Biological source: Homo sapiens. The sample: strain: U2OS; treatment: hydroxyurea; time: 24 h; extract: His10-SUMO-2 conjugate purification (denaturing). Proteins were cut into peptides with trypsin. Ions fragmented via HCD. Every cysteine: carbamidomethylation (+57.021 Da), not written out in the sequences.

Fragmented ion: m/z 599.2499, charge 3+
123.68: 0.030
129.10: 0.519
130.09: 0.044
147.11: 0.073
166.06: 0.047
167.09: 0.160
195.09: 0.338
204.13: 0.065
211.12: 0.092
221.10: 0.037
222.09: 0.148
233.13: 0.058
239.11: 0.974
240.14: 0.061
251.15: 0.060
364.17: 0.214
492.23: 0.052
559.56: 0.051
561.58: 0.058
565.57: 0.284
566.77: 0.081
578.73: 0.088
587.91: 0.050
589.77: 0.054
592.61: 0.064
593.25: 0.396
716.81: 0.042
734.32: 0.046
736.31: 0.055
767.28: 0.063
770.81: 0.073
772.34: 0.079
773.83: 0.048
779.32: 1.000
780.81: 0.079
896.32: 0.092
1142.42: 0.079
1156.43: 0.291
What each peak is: none made
Rank 1: no confident match